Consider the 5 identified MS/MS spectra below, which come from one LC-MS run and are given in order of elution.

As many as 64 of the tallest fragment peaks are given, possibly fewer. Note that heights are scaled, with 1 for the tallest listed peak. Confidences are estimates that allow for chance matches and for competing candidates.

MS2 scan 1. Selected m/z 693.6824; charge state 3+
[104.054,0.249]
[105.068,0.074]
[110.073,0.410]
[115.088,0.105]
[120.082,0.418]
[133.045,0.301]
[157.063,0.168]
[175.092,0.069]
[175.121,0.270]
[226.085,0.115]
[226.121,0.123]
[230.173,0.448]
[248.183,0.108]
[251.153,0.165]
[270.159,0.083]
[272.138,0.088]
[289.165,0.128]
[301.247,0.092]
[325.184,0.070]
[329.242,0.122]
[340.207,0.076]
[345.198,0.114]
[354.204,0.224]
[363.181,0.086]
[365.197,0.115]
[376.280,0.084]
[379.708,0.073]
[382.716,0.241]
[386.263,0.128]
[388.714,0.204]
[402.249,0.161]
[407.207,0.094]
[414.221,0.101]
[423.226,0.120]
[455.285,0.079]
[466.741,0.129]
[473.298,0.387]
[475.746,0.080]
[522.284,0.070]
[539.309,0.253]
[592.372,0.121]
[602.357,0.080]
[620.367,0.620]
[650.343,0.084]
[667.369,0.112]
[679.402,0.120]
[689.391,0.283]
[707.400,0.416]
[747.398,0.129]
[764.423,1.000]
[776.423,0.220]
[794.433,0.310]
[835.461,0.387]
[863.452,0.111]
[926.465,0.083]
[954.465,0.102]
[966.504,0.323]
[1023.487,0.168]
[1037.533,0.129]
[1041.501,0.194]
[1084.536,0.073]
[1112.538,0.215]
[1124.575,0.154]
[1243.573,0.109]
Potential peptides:
1) [+229.1629]-VGSFSSC[+57.0215]SAMAPQHLNR via the M+1 peak | very high
Explained intensity: 82%; Bonds covered: 16 of 16; Protein: Keratin, type II cuticular Hb4 (Krt84, Q99M73); Precursor neutral mass: 2078.025 Da (M+1 peak); Order taken from the database: none
Fragment matches:
[104.054,0.249] "immonium M"
[105.068,0.074] "?"
[110.073,0.410] "immonium H"
[115.088,0.105] "?"
[120.082,0.418] "immonium F"
[133.045,0.301] "immonium C(cam)"
[157.063,0.168] "?"
[175.092,0.069] "?"
[175.121,0.270] "y1"
[226.085,0.115] "?"
[226.121,0.123] "PQ internal"
[230.173,0.448] "tag ion"
[248.183,0.108] "?"
[251.153,0.165] "HL internal"
[270.159,0.083] "y4²⁺"
[272.138,0.088] "y2-NH3"
[289.165,0.128] "y2"
[301.247,0.092] "a1"
[325.184,0.070] "?"
[329.242,0.122] "b1"
[340.207,0.076] "?"
[345.198,0.114] "?"
[354.204,0.224] "?"
[363.181,0.086] "PQH internal"
[365.197,0.115] "HLN internal"
[376.280,0.084] "?"
[379.708,0.073] "?"
[382.716,0.241] "y6²⁺"
[386.263,0.128] "b2"
[388.714,0.204] "?"
[402.249,0.161] "y3"
[407.207,0.094] "?"
[414.221,0.101] "?"
[423.226,0.120] "?"
[455.285,0.079] "b3-H2O"
[466.741,0.129] "?"
[473.298,0.387] "b3"
[475.746,0.080] "?"
[522.284,0.070] "y4-NH3"
[539.309,0.253] "y4"
[592.372,0.121] "a4"
[602.357,0.080] "b4-H2O"
[620.367,0.620] "b4"
[650.343,0.084] "y5-NH3"
[667.369,0.112] "y5"
[679.402,0.120] "a5"
[689.391,0.283] "b5-H2O"
[707.400,0.416] "b5"
[747.398,0.129] "y6-NH3"
[764.423,1.000] "y6"
[776.423,0.220] "b6-H2O"
[794.433,0.310] "b6"
[835.461,0.387] "y7"
[863.452,0.111] "?"
[926.465,0.083] "a7"
[954.465,0.102] "b7"
[966.504,0.323] "y8"
[1023.487,0.168] "b8-H2O"
[1037.533,0.129] "y9"
[1041.501,0.194] "b8"
[1084.536,0.073] "a9"
[1112.538,0.215] "b9"
[1124.575,0.154] "y10"
[1243.573,0.109] "b10"

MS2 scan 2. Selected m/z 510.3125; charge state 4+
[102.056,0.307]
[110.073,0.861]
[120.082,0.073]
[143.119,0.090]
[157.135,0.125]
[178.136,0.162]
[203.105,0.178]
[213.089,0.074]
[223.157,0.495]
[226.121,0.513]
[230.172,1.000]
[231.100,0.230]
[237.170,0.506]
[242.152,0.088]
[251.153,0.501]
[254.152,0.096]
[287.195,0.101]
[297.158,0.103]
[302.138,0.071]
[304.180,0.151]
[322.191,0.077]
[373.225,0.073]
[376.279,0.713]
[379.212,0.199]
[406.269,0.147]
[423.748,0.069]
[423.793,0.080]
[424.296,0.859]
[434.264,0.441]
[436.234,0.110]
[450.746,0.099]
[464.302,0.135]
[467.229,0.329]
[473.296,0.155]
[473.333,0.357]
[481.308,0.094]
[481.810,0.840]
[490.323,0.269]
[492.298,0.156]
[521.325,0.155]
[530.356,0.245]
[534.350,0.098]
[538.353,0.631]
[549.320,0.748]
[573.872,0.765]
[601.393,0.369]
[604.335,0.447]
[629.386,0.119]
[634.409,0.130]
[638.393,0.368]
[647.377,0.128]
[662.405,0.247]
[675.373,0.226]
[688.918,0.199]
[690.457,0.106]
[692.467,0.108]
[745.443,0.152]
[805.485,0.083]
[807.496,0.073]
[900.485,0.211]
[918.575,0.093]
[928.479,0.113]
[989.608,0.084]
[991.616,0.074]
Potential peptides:
1) HLAGLGLTEAIDK[+229.1629]NK[+229.1629] | very high
Precursor mass error: +10.8 ppm; Explained intensity: 65%; Bonds covered: 13 of 14; Protein: Serpin H1 (Serpinh1, P19324); Precursor neutral mass: 2037.221 Da; Order taken from the database: H1-L2
Fragment matches:
[102.056,0.307] "immonium E"
[110.073,0.861] "immonium H"
[120.082,0.073] "?"
[143.119,0.090] "?"
[157.135,0.125] "?"
[178.136,0.162] "?"
[203.105,0.178] "TE-CO internal"
[213.089,0.074] "TE-H2O internal"
[223.157,0.495] "a2"
[226.121,0.513] "?"
[230.172,1.000] "tag ion"
[231.100,0.230] "TE internal"
[237.170,0.506] "?"
[242.152,0.088] "LAG internal"
[251.153,0.501] "b2"
[254.152,0.096] "?"
[287.195,0.101] "?"
[297.158,0.103] "?"
[302.138,0.071] "TEA internal"
[304.180,0.151] "b3-H2O"
[322.191,0.077] "b3"
[373.225,0.073] "b8-H2O²⁺"
[376.279,0.713] "y1"
[379.212,0.199] "b4"
[406.269,0.147] "?"
[423.748,0.069] "?"
[423.793,0.080] "?"
[424.296,0.859] "y3²⁺"
[434.264,0.441] "?"
[436.234,0.110] "?"
[450.746,0.099] "?"
[464.302,0.135] "a5"
[467.229,0.329] "?"
[473.296,0.155] "y2-NH3"
[473.333,0.357] "?"
[481.308,0.094] "?"
[481.810,0.840] "y4²⁺"
[490.323,0.269] "y2"
[492.298,0.156] "b5"
[521.325,0.155] "a6"
[530.356,0.245] "?"
[534.350,0.098] "?"
[538.353,0.631] "y5²⁺"
[549.320,0.748] "b6"
[573.872,0.765] "y6²⁺"
[601.393,0.369] "?"
[604.335,0.447] "?"
[629.386,0.119] "y7-H2O²⁺"
[634.409,0.130] "a7"
[638.393,0.368] "y7²⁺"
[647.377,0.128] "?"
[662.405,0.247] "b7"
[675.373,0.226] "?"
[688.918,0.199] "y8²⁺"
[690.457,0.106] "?"
[692.467,0.108] "?"
[745.443,0.152] "b8-H2O"
[805.485,0.083] "?"
[807.496,0.073] "?"
[900.485,0.211] "?"
[918.575,0.093] "?"
[928.479,0.113] "?"
[989.608,0.084] "?"
[991.616,0.074] "?"

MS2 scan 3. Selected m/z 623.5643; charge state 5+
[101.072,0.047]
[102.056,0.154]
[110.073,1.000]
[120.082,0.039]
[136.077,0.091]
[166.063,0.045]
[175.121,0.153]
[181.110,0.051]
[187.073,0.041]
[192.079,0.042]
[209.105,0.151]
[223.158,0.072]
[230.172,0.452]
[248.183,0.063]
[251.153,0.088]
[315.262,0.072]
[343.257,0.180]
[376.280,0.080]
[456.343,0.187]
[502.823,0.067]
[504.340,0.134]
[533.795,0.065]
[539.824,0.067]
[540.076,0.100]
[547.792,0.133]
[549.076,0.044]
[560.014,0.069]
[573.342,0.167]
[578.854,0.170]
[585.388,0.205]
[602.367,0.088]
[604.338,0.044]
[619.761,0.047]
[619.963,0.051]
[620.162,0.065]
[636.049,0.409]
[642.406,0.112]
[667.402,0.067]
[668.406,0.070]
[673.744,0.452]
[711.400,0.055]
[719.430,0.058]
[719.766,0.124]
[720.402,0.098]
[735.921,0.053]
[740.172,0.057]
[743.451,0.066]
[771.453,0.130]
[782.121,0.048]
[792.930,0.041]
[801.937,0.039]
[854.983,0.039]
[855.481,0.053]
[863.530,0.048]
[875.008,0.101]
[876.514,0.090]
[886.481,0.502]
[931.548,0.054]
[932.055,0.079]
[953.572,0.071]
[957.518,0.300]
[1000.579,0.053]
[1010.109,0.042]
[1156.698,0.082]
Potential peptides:
1) [+229.1629]-LLEGEDAHLTQYK[+229.1629]PK[+229.1629]EPVTTR via the M+1 peak | very high
Explained intensity: 76%; Bonds covered: 13 of 20; Protein: Keratin, type I cytoskeletal 17 (Krt17, Q9QWL7); Precursor neutral mass: 3112.785 Da (M+1 peak); Order taken from the database: Q11-K13, P14-E16, P17-T20
Fragment matches:
[101.072,0.047] "immonium Q"
[102.056,0.154] "immonium E"
[110.073,1.000] "immonium H"
[120.082,0.039] "?"
[136.077,0.091] "immonium Y"
[166.063,0.045] "?"
[175.121,0.153] "y1"
[181.110,0.051] "AH-CO internal"
[187.073,0.041] "EG internal"
[192.079,0.042] "?"
[209.105,0.151] "AH internal"
[223.158,0.072] "HL-CO internal"
[230.172,0.452] "tag ion"
[248.183,0.063] "?"
[251.153,0.088] "HL internal"
[315.262,0.072] "a1"
[343.257,0.180] "b1"
[376.280,0.080] "?"
[456.343,0.187] "b2"
[502.823,0.067] "?"
[504.340,0.134] "?"
[533.795,0.065] "?"
[539.824,0.067] "?"
[540.076,0.100] "?"
[547.792,0.133] "b8²⁺"
[549.076,0.044] "?"
[560.014,0.069] "?"
[573.342,0.167] "y5"
[578.854,0.170] "y8²⁺"
[585.388,0.205] "b3"
[602.367,0.088] "y11³⁺"
[604.338,0.044] "b9²⁺"
[619.761,0.047] "precursor-H2O⁵⁺"
[619.963,0.051] "precursor-NH3⁵⁺"
[620.162,0.065] "precursor-NH3⁵⁺ 13C"
[636.049,0.409] "y12³⁺"
[642.406,0.112] "b4"
[667.402,0.067] "?"
[668.406,0.070] "?"
[673.744,0.452] "y13³⁺"
[711.400,0.055] "?"
[719.430,0.058] "y14³⁺"
[719.766,0.124] "y14³⁺ 13C"
[720.402,0.098] "?"
[735.921,0.053] "?"
[740.172,0.057] "?"
[743.451,0.066] "?"
[771.453,0.130] "b5"
[782.121,0.048] "?"
[792.930,0.041] "?"
[801.937,0.039] "?"
[854.983,0.039] "?"
[855.481,0.053] "?"
[863.530,0.048] "?"
[875.008,0.101] "?"
[876.514,0.090] "?"
[886.481,0.502] "b6"
[931.548,0.054] "?"
[932.055,0.079] "?"
[953.572,0.071] "y12²⁺"
[957.518,0.300] "b7"
[1000.579,0.053] "?"
[1010.109,0.042] "y13²⁺"
[1156.698,0.082] "y8"

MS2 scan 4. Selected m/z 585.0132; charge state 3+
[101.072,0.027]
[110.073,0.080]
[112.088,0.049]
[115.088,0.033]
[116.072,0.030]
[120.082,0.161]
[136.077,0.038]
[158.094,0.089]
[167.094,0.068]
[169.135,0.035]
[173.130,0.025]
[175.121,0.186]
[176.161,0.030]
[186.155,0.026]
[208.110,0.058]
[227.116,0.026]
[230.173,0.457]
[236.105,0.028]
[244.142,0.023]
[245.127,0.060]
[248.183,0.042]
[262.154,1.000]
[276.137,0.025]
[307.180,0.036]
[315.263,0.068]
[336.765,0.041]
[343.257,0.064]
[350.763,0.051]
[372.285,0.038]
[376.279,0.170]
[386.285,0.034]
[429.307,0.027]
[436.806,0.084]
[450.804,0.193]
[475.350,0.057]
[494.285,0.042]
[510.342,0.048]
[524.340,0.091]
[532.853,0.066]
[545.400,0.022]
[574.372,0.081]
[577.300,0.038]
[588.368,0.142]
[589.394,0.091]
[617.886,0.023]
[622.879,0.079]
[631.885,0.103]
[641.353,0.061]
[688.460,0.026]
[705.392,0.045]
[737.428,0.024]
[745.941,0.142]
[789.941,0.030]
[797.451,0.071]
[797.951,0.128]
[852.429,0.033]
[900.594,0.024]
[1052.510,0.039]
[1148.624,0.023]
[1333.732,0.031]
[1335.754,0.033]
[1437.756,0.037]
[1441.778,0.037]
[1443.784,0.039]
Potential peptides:
1) [+229.1629]-IK[+229.1629]AEFQSLDSR via the M+1 peak | very high
Explained intensity: 64%; Bonds covered: 9 of 10; Precursor neutral mass: 1752.018 Da (M+1 peak); Order taken from the database: L8-D9
Fragment matches:
[101.072,0.027] "immonium Q"
[110.073,0.080] "?"
[112.088,0.049] "immonium R-NH3"
[115.088,0.033] "?"
[116.072,0.030] "?"
[120.082,0.161] "immonium F"
[136.077,0.038] "?"
[158.094,0.089] "y1-NH3"
[167.094,0.068] "?"
[169.135,0.035] "?"
[173.130,0.025] "?"
[175.121,0.186] "y1"
[176.161,0.030] "?"
[186.155,0.026] "?"
[208.110,0.058] "?"
[227.116,0.026] "?"
[230.173,0.457] "tag ion"
[236.105,0.028] "?"
[244.142,0.023] "y2-H2O"
[245.127,0.060] "y2-NH3"
[248.183,0.042] "?"
[262.154,1.000] "y2"
[276.137,0.025] "FQ internal"
[307.180,0.036] "?"
[315.263,0.068] "a1"
[336.765,0.041] "?"
[343.257,0.064] "b1"
[350.763,0.051] "b2²⁺"
[372.285,0.038] "?"
[376.279,0.170] "?"
[386.285,0.034] "b3²⁺"
[429.307,0.027] "K[+229.1629]A internal"
[436.806,0.084] "?"
[450.804,0.193] "b4²⁺"
[475.350,0.057] "?"
[494.285,0.042] "?"
[510.342,0.048] "?"
[524.340,0.091] "b5²⁺"
[532.853,0.066] "?"
[545.400,0.022] "?"
[574.372,0.081] "?"
[577.300,0.038] "y5"
[588.368,0.142] "b6²⁺"
[589.394,0.091] "?"
[617.886,0.023] "?"
[622.879,0.079] "b7-H2O²⁺"
[631.885,0.103] "b7²⁺"
[641.353,0.061] "?"
[688.460,0.026] "?"
[705.392,0.045] "y10²⁺"
[737.428,0.024] "b9-NH3²⁺"
[745.941,0.142] "b9²⁺"
[789.941,0.030] "?"
[797.451,0.071] "?"
[797.951,0.128] "?"
[852.429,0.033] "y7"
[900.594,0.024] "b4"
[1052.510,0.039] "y9"
[1148.624,0.023] "?"
[1333.732,0.031] "?"
[1335.754,0.033] "?"
[1437.756,0.037] "?"
[1441.778,0.037] "?"
[1443.784,0.039] "?"

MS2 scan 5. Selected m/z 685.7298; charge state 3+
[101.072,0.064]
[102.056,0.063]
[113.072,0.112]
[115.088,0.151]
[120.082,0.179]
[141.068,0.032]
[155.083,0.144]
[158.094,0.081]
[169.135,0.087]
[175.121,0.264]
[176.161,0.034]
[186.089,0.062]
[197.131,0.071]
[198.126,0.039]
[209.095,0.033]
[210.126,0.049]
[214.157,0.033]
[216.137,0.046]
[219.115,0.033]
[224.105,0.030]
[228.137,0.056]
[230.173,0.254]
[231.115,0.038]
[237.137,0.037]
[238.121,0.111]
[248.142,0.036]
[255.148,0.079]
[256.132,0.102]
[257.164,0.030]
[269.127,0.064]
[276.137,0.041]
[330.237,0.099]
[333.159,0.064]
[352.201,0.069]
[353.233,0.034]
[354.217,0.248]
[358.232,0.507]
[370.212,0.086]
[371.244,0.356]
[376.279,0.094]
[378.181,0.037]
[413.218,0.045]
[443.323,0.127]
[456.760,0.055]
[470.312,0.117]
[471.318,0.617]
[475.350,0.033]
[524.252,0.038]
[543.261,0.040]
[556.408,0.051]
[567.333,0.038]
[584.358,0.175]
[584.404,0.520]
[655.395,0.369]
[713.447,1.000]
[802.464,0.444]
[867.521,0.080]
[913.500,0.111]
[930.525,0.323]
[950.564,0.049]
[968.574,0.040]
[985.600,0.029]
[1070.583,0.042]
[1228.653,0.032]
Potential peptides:
1) [+229.1629]-QILEPGTRQ[+0.9840]FANVPVR | high
Precursor mass error: +9.7 ppm; Explained intensity: 78%; Bonds covered: 12 of 15; Protein: Trichohyalin (Tchh, A0A0B4J1F9); Precursor neutral mass: 2054.168 Da; Order taken from the database: P5-G6, R8-Q9, P14-V15
Fragment matches:
[101.072,0.064] "immonium Q"
[102.056,0.063] "immonium E"
[113.072,0.112] "?"
[115.088,0.151] "?"
[120.082,0.179] "immonium F"
[141.068,0.032] "?"
[155.083,0.144] "PG internal"
[158.094,0.081] "y1-NH3"
[169.135,0.087] "VP-CO internal"
[175.121,0.264] "y1"
[176.161,0.034] "?"
[186.089,0.062] "AN internal"
[197.131,0.071] "VP internal"
[198.126,0.039] "?"
[209.095,0.033] "?"
[210.126,0.049] "?"
[214.157,0.033] "?"
[216.137,0.046] "?"
[219.115,0.033] "FA internal"
[224.105,0.030] "?"
[228.137,0.056] "?"
[230.173,0.254] "tag ion"
[231.115,0.038] "?"
[237.137,0.037] "?"
[238.121,0.111] "PGT-H2O internal"
[248.142,0.036] "?"
[255.148,0.079] "?"
[256.132,0.102] "PGT internal"
[257.164,0.030] "y2-NH3"
[269.127,0.064] "?"
[276.137,0.041] "?"
[330.237,0.099] "a1"
[333.159,0.064] "FAN internal"
[352.201,0.069] "?"
[353.233,0.034] "y3-H2O"
[354.217,0.248] "y3-NH3"
[358.232,0.507] "b1"
[370.212,0.086] "?"
[371.244,0.356] "y3"
[376.279,0.094] "?"
[378.181,0.037] "?"
[413.218,0.045] "?"
[443.323,0.127] "a2"
[456.760,0.055] "?"
[470.312,0.117] "y4"
[471.318,0.617] "b2"
[475.350,0.033] "?"
[524.252,0.038] "?"
[543.261,0.040] "?"
[556.408,0.051] "a3"
[567.333,0.038] "y5-NH3"
[584.358,0.175] "y5"
[584.404,0.520] "b3"
[655.395,0.369] "y6"
[713.447,1.000] "b4"
[802.464,0.444] "y7"
[867.521,0.080] "b6"
[913.500,0.111] "?"
[930.525,0.323] "?"
[950.564,0.049] "b7-H2O"
[968.574,0.040] "b7"
[985.600,0.029] "?"
[1070.583,0.042] "y9-NH3"
[1228.653,0.032] "y11-NH3"

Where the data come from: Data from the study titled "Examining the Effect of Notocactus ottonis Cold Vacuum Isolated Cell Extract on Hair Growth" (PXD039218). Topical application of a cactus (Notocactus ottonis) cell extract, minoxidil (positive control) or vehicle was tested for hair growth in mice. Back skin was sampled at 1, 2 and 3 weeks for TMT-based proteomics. Skin proteins extracted, FASP trypsin digestion, TMT 10-plex labelling, basic pH reversed-phase stage-tip fractionation into 12 fractions, LC-MS/MS on Q Exactive. Conditions of this sample: organism: Mus musculus; material: skin; treatment: vehicle (propylene glycol, ethanol, water); time: 1 week; fraction: 4. Peptides were produced with trypsin as the protease. The instrument in this experiment was Q Exactive; ions were fragmented by HCD.